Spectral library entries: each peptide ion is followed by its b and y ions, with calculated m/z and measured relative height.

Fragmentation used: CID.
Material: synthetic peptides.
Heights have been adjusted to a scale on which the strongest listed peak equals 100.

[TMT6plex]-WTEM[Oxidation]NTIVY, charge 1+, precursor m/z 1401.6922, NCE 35
416.250 | 2 = b1
517.297 | 3 = b2
646.340 | 11 = b3
793.375 | 4 = b4
907.418 | 7 = b5
1008.466 | 23 = b6
1121.550 | 62 = b7
1220.618 | 100 = b8

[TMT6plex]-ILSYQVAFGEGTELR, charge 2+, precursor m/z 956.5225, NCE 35
288.203 | 14 = y2
343.254 | 42 = b1
381.193 | 1 = y7^2
417.246 | 5 = y3
456.338 | 45 = b2
490.246 | 2 = y9^2
518.293 | 3 = y4
539.780 | 3 = y10^2
543.370 | 42 = b3
575.315 | 54 = y5
685.341 | 2 = y12^2
704.357 | 11 = y6
706.434 | 27 = b4
728.857 | 5 = y13^2
761.379 | 47 = y7
785.399 | 5 = y14^2
834.492 | 100 = b5
908.447 | 51 = y8
933.561 | 90 = b6
979.484 | 80 = y9
1004.598 | 72 = b7
1078.553 | 53 = y10
1151.666 | 44 = b8
1206.611 | 44 = y11
1208.688 | 18 = b9
1337.730 | 35 = b10
1369.675 | 45 = y12
1394.752 | 5 = b11
1456.707 | 74 = y13
1495.799 | 6 = b12
1569.791 | 84 = y14
1624.842 | 21 = b13
1737.926 | 12 = b14

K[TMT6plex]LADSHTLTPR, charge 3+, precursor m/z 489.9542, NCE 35
175.119 | 9 = y1
272.172 | 9 = y2
329.210 | 6 = b4^2
362.709 | 21 = y6^2
372.726 | 9 = b5^2
373.219 | 12 = y3
406.225 | 100 = y7^2
441.256 | 29 = b6^2
463.738 | 88 = y8^2
471.349 | 47 = b2
486.303 | 9 = y4
499.257 | 9 = y9^2
542.386 | 12 = b3
548.322 | 12 = b8^2
555.799 | 6 = y10^2
587.351 | 59 = y5
598.845 | 9 = b9^2
647.372 | 9 = b10^2
657.413 | 97 = b4
724.410 | 6 = y6
744.445 | 12 = b5